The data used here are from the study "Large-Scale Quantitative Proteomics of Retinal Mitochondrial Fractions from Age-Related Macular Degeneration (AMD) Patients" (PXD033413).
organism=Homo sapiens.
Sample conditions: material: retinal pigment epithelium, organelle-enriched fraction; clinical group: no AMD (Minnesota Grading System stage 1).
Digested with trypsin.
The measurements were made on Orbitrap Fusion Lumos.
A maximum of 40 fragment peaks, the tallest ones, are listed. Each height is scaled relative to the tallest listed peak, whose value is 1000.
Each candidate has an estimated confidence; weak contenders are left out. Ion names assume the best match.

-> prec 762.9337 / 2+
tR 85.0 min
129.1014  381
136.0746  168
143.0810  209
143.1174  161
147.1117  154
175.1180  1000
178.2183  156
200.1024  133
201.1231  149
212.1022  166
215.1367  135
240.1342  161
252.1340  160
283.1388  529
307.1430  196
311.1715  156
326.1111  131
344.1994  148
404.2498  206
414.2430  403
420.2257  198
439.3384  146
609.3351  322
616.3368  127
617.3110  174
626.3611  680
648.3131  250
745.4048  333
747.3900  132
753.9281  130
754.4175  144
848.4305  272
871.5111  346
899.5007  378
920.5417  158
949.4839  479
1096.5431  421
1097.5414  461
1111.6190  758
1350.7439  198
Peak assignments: a2 (143.1174) | y1 (175.1180) | b3-H2O (240.1342) | PPG internal (252.1340) | b4 (414.2430) | y6-NH3 (609.3351) | y6 (626.3611) | p-H2O^2 (753.9281) | p-NH3^2 (754.4175) | a8 (871.5111) | b8 (899.5007) | y10 (1111.6190) | b13 (1350.7439)
Top hit: GISRPFQIPPGSLR, 60% or something else, 40%
Measured neutral mass: 1523.853 Da